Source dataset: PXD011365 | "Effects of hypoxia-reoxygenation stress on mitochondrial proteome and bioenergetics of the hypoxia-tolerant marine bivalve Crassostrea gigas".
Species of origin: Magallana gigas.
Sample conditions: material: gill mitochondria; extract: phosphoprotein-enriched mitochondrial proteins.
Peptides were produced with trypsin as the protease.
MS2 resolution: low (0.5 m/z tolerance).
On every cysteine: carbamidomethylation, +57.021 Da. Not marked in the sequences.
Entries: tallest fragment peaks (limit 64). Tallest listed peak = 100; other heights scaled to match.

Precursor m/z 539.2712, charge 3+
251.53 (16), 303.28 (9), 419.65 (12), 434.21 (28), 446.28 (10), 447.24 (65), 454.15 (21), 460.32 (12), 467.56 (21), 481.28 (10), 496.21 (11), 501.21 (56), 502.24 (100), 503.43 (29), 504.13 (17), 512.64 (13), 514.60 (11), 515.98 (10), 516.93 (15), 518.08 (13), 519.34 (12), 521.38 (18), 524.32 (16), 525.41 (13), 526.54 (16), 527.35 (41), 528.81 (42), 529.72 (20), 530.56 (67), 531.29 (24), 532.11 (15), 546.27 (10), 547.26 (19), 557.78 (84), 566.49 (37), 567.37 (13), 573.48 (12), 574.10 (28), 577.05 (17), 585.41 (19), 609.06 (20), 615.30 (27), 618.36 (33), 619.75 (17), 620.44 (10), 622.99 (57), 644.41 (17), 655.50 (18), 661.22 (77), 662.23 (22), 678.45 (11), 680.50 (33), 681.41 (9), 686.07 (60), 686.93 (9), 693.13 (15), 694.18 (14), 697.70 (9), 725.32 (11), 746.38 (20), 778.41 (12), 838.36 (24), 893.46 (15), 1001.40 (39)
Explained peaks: 502.24 is y4 | 615.30 is y5 +L | 778.41 is y6 +Y | 446.28 is y7^2+ +L | 504.13 is y8^2+ +D | 725.32 is b6 | 838.36 is b7 +L | 419.65 is b7^2+ | 1001.40 is b8 +Y | 501.21 is b8^2+ | 557.78 is b9^2+ +L | 503.43 is y4 isotope
Top hit: HEETLDLYLPETR - good, 90%
Mods: none | Chemical formula: C71H110N18O25 | Theoretical neutral mass: 1614.7890 Da | Error: +1.7 ppm | Order taken from the database: H1-L5, P10-R13